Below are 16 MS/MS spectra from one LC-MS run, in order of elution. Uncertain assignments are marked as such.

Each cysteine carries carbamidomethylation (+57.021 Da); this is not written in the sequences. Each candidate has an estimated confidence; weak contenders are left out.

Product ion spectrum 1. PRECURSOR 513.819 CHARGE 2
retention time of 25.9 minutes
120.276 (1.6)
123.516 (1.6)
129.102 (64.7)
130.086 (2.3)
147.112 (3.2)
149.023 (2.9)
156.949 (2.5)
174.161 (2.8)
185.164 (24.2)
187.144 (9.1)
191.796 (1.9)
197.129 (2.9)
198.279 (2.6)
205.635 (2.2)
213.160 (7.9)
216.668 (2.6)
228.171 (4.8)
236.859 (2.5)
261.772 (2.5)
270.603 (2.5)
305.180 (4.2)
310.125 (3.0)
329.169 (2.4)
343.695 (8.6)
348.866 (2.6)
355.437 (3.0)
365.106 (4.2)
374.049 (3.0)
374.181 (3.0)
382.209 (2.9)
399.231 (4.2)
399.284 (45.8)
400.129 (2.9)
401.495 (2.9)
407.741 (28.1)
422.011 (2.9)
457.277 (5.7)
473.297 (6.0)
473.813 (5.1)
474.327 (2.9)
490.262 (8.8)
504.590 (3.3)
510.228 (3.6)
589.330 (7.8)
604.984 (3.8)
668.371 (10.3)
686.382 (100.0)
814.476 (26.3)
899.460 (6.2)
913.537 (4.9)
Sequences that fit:
- IVKPVGQASK - 0.98
Bonds covered: 7 of 9
From protein: Calcium channel YVC1 (YVC1, Q5A2J7)
Fragment ions:
147.11,y1 +K
305.18,y3 +AS
490.26,y5 +GQ
589.33,y6 +V
686.38,y7 +P
343.70,y7++
814.48,y8 +K
407.74,y8++
913.54,y9 +V
457.28,y9++
213.16,b2 +IV
129.10,y1-H2O
130.09,y1-NH3
668.37,y7-H2O
399.23,y8-NH3++
185.16,a2
197.13,internal PV
228.17,internal VK
382.21,internal PVGQ

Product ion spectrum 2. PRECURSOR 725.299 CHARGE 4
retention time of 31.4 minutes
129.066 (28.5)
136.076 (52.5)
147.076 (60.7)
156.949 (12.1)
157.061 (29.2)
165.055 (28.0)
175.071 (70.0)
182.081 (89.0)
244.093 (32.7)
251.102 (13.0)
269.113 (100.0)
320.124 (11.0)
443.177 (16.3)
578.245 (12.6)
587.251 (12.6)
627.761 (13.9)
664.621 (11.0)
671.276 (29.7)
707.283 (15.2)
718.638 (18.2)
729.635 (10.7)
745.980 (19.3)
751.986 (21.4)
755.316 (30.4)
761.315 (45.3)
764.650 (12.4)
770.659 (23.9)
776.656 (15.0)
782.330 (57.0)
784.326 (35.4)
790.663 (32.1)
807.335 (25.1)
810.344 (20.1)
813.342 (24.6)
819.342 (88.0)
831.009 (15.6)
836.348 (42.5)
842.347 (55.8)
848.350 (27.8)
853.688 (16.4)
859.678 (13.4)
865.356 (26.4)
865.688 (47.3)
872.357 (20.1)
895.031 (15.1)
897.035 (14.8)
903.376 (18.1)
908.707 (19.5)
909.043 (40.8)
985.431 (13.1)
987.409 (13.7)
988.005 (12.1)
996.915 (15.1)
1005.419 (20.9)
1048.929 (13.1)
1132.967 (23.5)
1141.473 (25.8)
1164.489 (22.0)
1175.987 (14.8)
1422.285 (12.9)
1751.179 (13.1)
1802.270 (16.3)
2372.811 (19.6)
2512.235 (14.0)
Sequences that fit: no reliable match

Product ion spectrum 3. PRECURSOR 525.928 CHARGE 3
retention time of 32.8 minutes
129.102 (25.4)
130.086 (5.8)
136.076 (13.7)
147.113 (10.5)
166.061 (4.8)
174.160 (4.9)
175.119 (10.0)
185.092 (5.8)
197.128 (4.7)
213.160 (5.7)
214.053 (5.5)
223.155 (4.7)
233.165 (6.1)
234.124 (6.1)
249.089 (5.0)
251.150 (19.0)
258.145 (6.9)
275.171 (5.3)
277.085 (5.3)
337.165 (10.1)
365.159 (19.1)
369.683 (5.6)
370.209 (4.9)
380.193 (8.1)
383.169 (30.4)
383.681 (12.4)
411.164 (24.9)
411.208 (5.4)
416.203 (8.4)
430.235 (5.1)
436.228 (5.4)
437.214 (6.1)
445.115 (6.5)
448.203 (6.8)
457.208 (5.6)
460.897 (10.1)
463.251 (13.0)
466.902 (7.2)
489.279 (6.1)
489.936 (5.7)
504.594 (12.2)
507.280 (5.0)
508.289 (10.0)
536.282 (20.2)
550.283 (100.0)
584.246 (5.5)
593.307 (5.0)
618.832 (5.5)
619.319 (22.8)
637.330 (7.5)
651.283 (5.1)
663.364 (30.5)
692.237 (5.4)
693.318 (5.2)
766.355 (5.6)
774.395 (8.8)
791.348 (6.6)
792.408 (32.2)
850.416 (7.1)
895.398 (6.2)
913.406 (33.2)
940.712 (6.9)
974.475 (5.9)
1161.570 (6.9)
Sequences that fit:
- IHEGVTM(+15.99)EISSTQK - 0.99
Bonds covered: 11 of 13
From protein: Large ribosomal subunit protein uL6 (RPL9B, Q5AEN2)
Fragment ions:
147.11,y1 +K
275.17,y2 +Q
463.25,y4 +ST
550.28,y5 +S
663.36,y6 +I
792.41,y7 +E
251.15,b2 +IH
380.19,b3 +E
437.21,b4 +G
536.28,b5 +V
637.33,b6 +T
913.41,b8 +M(+15.99)E
457.21,b8++
129.10,y1-H2O
130.09,y1-NH3
258.15,y2-NH3
774.40,y7-H2O
619.32,b6-H2O
766.36,b7-H2O
383.68,b7-H2O++
895.40,b8-H2O
448.20,b8-H2O++
223.16,a2
508.29,a5
504.59,prec-CH4SO+++
249.09,internal TM(+15.99)
277.09,internal M(+15.99)E

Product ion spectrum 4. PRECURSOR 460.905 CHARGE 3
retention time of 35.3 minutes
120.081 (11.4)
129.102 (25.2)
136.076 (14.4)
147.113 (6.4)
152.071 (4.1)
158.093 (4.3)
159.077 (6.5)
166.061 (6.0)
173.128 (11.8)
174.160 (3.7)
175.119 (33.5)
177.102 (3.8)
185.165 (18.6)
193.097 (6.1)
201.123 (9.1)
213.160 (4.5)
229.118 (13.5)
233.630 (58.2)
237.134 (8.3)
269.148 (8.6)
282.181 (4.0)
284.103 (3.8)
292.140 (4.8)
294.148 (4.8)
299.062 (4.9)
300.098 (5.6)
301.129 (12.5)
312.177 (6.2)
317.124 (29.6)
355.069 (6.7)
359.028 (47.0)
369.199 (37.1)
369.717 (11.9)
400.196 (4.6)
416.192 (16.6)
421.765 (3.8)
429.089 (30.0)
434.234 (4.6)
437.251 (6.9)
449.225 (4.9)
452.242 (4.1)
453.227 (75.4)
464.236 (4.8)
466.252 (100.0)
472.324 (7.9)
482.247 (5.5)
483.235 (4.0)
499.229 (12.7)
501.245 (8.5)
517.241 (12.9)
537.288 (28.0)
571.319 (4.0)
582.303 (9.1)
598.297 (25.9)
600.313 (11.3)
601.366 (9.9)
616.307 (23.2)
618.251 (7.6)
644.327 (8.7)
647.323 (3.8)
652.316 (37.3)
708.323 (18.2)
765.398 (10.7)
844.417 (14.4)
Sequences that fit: unidentified

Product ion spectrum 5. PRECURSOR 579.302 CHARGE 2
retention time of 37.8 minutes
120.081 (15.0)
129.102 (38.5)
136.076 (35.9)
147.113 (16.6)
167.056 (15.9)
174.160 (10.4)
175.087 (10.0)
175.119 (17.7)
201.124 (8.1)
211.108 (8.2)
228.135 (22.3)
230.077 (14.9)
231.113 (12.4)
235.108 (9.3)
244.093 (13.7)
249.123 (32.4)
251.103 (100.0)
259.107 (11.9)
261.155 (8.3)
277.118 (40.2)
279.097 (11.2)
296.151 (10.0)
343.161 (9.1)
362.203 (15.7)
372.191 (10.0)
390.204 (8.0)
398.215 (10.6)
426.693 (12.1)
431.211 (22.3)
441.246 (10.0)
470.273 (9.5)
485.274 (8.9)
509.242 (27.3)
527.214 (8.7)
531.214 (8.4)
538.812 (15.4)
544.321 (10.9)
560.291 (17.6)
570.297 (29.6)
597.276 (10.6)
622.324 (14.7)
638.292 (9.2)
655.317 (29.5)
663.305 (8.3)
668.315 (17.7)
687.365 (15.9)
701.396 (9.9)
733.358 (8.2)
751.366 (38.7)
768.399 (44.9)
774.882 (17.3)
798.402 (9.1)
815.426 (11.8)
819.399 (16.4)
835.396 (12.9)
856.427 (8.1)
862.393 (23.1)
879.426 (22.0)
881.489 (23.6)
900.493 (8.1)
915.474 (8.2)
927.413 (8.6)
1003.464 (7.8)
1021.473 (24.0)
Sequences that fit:
- EFILEQHNK - 0.90
Bonds covered: 6 of 8
From protein: Acyl-protein thioesterase 1 (CAALFM_C502400WA, Q5AGD1)
Fragment ions:
147.11,y1 +K
261.16,y2 +N
398.22,y3 +H
655.32,y5 +EQ
768.40,y6 +L
881.49,y7 +I
441.25,y7++
277.12,b2 +EF
390.20,b3 +I
129.10,y1-H2O
509.24,y4-NH3
638.29,y5-NH3
751.37,y6-NH3
259.11,b2-H2O
372.19,b3-H2O
485.27,b4-H2O
249.12,a2
362.20,a3
570.30,prec-H2O++
120.08,imm F

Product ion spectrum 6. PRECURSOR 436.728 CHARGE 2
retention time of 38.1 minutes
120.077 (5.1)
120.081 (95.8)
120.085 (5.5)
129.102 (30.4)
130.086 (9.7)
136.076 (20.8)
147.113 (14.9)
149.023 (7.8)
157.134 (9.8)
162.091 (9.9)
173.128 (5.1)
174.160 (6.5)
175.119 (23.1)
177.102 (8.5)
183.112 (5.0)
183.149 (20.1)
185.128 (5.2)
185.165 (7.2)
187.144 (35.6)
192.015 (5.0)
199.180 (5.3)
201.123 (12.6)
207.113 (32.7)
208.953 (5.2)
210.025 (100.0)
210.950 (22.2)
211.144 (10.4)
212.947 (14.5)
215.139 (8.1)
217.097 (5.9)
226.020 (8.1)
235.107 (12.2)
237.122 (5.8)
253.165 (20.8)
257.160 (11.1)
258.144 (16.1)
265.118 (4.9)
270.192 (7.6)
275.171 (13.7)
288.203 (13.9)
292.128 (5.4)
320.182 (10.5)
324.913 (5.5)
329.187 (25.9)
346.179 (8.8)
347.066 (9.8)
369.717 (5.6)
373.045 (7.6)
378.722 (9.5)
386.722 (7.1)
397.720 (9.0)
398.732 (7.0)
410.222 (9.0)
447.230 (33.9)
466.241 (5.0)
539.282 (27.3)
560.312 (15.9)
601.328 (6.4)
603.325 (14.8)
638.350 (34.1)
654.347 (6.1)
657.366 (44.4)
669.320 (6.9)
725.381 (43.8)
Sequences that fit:
- FSVTYQK - 0.90
Bonds covered: 5 of 6
From protein: Protein RER1 (CAALFM_C703800WA, A0A1D8PRG8)
Fragment ions:
147.11,y1 +K
275.17,y2 +Q
539.28,y4 +TY
638.35,y5 +V
725.38,y6 +S
235.11,b2 +FS
129.10,y1-H2O
130.09,y1-NH3
257.16,y2-H2O
258.14,y2-NH3
217.10,b2-H2O
207.11,a2
120.08,imm F
136.08,imm Y

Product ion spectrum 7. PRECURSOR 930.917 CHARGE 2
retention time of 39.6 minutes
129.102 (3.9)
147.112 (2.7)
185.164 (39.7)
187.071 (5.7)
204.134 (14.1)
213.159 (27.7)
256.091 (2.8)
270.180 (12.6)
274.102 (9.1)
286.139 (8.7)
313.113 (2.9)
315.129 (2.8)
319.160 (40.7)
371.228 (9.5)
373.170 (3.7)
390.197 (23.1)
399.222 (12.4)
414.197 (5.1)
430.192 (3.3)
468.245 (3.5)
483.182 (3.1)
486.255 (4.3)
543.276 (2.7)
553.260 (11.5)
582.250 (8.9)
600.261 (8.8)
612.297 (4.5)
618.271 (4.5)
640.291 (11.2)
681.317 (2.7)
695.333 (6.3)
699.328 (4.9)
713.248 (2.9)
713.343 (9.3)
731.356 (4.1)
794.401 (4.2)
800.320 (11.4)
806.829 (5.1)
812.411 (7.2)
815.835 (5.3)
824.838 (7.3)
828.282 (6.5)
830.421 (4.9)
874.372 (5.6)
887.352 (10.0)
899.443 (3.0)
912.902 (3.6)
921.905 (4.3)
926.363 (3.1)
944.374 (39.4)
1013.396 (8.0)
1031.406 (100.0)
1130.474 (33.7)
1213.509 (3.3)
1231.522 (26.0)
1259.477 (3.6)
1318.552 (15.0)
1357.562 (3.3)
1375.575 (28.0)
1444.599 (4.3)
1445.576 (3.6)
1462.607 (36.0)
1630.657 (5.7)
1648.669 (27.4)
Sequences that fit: no peptide assigned

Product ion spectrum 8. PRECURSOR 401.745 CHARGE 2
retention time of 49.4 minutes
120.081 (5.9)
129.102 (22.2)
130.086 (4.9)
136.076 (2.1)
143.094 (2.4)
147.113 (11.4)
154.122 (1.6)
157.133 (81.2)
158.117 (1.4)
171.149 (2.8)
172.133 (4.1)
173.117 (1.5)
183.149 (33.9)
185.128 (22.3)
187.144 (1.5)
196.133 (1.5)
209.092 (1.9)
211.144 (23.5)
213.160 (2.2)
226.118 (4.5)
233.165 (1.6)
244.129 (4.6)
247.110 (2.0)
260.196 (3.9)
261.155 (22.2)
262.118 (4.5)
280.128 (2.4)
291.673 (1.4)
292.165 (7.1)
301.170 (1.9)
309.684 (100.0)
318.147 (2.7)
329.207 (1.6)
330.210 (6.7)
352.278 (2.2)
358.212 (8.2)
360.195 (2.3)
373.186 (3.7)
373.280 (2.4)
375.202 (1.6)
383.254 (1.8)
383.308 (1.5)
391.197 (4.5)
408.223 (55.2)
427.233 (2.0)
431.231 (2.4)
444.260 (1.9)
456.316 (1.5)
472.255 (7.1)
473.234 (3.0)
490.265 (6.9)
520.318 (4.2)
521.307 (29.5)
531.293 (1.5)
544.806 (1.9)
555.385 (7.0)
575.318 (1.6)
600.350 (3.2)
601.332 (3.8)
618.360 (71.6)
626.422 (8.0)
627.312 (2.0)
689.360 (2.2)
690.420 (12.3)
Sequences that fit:
- ALPIFNK - 0.90
Bonds covered: 5 of 6
Fragment ions:
147.11,y1 +K
261.16,y2 +N
408.22,y3 +F
521.31,y4 +I
618.36,y5 +P
309.68,y5++
185.13,b2 +AL
129.10,y1-H2O
130.09,y1-NH3
244.13,y2-NH3
391.20,y3-NH3
601.33,y5-NH3
301.17,y5-NH3++
157.13,a2
183.15,internal LP-CO
211.14,internal LP
262.12,internal FN
358.21,internal PIF
375.20,internal IFN
472.26,internal PIFN
120.08,imm F

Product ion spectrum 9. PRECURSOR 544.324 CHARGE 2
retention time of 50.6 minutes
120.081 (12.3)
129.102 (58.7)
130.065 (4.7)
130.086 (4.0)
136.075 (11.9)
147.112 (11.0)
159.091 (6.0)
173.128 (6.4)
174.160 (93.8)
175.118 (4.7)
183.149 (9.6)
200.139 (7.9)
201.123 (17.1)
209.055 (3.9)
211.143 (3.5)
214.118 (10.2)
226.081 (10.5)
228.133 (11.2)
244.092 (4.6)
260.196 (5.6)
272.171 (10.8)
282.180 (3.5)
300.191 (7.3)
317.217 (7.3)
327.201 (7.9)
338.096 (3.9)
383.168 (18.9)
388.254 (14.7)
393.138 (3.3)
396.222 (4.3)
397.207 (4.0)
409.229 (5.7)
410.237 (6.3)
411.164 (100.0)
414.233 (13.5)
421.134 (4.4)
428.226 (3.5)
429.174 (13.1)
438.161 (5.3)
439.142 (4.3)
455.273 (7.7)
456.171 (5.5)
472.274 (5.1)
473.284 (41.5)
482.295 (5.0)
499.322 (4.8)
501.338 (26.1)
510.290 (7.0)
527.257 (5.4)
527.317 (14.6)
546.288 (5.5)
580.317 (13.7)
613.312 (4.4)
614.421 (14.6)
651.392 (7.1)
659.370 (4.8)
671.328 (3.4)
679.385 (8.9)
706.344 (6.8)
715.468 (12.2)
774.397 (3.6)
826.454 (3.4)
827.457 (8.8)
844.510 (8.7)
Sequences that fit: no reliable match

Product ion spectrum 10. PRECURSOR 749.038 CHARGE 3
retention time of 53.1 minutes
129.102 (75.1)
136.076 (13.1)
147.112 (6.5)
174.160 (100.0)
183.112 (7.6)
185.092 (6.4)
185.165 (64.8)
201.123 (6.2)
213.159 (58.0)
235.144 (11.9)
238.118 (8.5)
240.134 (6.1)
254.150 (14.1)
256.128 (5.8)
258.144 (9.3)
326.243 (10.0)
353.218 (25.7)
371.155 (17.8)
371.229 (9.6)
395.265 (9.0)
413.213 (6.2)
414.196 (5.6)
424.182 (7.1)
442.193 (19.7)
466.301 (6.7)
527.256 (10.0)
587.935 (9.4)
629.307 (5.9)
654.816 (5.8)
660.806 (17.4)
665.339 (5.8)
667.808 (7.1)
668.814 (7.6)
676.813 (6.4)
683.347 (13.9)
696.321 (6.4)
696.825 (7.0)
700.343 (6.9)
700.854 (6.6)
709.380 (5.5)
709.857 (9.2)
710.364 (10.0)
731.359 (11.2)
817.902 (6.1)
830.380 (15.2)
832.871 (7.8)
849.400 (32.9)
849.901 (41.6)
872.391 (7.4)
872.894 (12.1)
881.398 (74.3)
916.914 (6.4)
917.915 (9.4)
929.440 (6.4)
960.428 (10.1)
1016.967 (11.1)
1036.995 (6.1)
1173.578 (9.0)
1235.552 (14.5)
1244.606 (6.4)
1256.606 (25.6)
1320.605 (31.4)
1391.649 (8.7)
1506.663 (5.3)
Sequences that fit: no peptide assigned

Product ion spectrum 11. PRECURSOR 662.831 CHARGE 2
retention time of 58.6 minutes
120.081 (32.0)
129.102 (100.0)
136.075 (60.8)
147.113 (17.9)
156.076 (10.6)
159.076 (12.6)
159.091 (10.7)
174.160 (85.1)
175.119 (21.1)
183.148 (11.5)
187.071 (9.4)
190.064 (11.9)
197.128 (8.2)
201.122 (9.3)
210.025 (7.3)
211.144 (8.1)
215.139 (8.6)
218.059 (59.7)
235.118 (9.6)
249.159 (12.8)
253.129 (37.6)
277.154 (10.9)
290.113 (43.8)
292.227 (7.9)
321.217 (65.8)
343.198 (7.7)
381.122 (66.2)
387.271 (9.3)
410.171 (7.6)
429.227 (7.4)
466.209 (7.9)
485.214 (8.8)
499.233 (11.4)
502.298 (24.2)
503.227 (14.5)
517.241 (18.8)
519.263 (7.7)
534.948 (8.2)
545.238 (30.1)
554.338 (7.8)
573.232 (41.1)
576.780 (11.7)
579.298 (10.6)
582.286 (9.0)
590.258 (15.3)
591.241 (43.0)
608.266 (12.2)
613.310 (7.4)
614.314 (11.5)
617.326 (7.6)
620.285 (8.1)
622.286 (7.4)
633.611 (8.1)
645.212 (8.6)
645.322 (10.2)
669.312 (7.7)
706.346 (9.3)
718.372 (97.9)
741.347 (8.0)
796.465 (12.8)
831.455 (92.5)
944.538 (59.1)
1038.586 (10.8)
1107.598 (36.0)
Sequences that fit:
- GCYLITDDVIR - 0.99
Bonds covered: 8 of 10
From protein: Secondary thiamine-phosphate synthase enzyme (CAALFM_C103240WA, A0A1D8PD02)
Fragment ions:
175.12,y1 +R
387.27,y3 +VI
502.30,y4 +D
617.33,y5 +D
718.37,y6 +T
831.46,y7 +I
944.54,y8 +L
1107.60,y9 +Y
218.06,b2 +GC
381.12,b3 +Y
190.06,a2
136.08,imm Y

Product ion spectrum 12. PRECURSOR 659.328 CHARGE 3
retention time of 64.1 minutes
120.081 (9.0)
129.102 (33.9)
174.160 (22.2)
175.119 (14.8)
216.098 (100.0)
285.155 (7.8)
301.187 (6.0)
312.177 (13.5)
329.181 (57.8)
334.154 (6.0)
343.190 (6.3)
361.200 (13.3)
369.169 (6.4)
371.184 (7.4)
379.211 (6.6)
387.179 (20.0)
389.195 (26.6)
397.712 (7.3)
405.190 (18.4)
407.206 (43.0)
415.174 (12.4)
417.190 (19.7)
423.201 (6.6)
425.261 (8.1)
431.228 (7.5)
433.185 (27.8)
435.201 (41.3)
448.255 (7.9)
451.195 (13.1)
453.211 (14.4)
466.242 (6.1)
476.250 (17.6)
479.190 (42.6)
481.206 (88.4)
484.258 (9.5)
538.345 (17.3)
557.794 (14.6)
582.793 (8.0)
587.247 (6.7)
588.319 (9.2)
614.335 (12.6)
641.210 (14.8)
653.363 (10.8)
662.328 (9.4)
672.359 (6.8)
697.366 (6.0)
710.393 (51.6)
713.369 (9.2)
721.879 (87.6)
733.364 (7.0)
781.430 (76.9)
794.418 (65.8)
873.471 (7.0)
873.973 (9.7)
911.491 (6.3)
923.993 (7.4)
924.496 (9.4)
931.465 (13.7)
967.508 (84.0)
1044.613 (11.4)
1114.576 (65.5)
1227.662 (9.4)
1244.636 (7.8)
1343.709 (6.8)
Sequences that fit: unassigned
Some peaks fit a peptide that may have been co-isolated: KTGVFVVEALHPFEVFR, charge 3, m/z 659.03; its peaks: y1 175.12, y5 697.37, y6 794.42, b10 1044.61, y10 1244.64, y11 1343.71

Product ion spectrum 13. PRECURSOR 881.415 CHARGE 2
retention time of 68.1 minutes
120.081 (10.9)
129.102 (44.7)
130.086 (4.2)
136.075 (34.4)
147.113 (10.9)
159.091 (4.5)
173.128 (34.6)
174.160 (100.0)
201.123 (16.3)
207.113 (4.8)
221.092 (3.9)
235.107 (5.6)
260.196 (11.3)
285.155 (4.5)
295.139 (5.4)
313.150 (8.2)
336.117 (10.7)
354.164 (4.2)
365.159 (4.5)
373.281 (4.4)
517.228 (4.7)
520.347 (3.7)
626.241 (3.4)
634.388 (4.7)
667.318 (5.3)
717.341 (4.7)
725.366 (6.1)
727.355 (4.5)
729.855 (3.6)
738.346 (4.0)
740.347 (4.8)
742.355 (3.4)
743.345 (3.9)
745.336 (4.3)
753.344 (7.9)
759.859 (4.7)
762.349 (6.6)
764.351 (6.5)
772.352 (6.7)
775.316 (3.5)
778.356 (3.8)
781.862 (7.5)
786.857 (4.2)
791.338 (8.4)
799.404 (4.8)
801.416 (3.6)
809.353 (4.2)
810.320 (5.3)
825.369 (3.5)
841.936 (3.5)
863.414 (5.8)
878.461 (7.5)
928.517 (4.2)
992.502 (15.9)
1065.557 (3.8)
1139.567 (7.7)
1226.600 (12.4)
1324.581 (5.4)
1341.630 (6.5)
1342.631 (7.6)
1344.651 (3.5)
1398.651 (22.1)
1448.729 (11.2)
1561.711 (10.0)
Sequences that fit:
- SIYGDSFNDENFILK - 0.90
Bonds covered: 12 of 14
From protein: Peptidyl-prolyl cis-trans isomerase (CAALFM_C305550CA, A0A1D8PKA6)
Fragment ions:
147.11,y1 +K
260.20,y2 +L
373.28,y3 +I
520.35,y4 +F
634.39,y5 +N
878.46,y7 +DE
992.50,y8 +N
1139.57,y9 +F
1226.60,y10 +S
1341.63,y11 +D
1398.65,y12 +G
1561.71,y13 +Y
201.12,b2 +SI
129.10,y1-H2O
130.09,y1-NH3
772.35,y13-H2O++
173.13,a2
336.12,internal YGD
120.08,imm F
136.08,imm Y
1342.63,y11 M+1

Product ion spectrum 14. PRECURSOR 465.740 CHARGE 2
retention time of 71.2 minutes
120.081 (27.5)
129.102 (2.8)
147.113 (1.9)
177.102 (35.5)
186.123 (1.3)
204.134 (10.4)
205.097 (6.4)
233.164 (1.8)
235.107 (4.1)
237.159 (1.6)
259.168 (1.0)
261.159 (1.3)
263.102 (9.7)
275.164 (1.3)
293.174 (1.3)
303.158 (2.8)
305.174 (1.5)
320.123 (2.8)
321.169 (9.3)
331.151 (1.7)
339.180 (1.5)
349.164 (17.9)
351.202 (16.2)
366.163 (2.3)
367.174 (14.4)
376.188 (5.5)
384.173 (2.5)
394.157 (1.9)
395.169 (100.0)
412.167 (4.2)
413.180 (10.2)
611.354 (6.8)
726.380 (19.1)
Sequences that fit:
- GFDFLFGK - 0.80
- something unlisted - 0.20
Fragment ions:
147.11,y1 +K
204.13,y2 +G
351.20,y3 +F
611.35,y5 +FL
726.38,y6 +D
205.10,b2 +GF
320.12,b3 +D
129.10,y1-H2O
186.12,y2-H2O
177.10,a2
376.19,internal DFL
120.08,imm F

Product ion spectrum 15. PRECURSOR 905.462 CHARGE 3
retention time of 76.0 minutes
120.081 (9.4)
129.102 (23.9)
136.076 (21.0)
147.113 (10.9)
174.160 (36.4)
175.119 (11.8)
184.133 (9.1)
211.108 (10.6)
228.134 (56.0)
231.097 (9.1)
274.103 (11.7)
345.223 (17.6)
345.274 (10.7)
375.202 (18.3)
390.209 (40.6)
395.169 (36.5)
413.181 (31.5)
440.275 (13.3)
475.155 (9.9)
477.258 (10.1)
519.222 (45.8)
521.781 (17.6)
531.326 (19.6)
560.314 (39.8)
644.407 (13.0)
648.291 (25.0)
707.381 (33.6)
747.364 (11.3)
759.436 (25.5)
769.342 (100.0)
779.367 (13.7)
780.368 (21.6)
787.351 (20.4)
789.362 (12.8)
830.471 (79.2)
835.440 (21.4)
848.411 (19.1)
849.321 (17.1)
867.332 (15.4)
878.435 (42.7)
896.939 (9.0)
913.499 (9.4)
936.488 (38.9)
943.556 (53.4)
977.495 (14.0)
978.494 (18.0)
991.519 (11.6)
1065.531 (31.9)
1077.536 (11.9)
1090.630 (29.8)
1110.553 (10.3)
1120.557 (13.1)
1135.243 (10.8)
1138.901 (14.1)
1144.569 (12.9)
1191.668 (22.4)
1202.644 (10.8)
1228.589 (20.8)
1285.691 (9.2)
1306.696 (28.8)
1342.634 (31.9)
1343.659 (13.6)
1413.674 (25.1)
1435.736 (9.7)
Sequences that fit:
- VQFPTTITTALQANYETQFGITNR - 0.99
Bonds covered: 12 of 23
From protein: alpha-mannosidase (AMS1, Q5AF38)
Fragment ions:
175.12,y1 +R
390.21,y3 +TN
560.31,y5 +GI
707.38,y6 +F
835.44,y7 +Q
936.49,y8 +T
1065.53,y9 +E
1228.59,y10 +Y
1342.63,y11 +N
1413.67,y12 +A
228.13,b2 +VQ
375.20,b3 +F
211.11,b2-NH3
120.08,imm F
136.08,imm Y
Another precursor seems to contribute: SGETEDTFIADLSVGLR, charge 2, m/z 905.45; its peaks: b3 274.10, y3 345.22, y5 531.33, y6 644.41, y7 759.44, y8 830.47, b8 867.33, y9 943.56, y10 1090.63, y11 1191.67, y12 1306.70, y13 1435.74

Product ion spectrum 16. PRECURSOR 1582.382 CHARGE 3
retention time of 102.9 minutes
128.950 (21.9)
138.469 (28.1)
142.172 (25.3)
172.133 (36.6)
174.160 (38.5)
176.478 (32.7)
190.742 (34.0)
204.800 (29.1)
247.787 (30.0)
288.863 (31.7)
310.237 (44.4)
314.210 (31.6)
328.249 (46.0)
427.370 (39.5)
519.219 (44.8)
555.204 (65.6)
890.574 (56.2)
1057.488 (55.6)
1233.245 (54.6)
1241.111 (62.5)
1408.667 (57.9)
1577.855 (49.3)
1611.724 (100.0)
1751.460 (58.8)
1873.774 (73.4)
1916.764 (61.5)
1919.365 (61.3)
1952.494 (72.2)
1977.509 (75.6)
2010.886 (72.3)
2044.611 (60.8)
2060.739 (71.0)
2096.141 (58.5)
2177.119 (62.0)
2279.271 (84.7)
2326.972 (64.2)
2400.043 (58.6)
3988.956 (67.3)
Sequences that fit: not identified

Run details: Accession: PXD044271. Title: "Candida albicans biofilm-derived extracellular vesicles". Taxonomy: Candida albicans. Proteomic identification of proteins carried by extracellular vesicles isolated from 48-h biofilms of Candida albicans, used to study the vesicles' roles in caspofungin tolerance, biofilm detachment and proteolytic activity. The deposited run covers vesicles from strain SC5314. Sample details: strain: SC5314; material: biofilm-derived extracellular vesicles; medium: RPMI 1640 with HEPES; time: 48 h biofilm growth. The protein sample was treated with trypsin for digestion. Acquisition instrument: Q Exactive HF.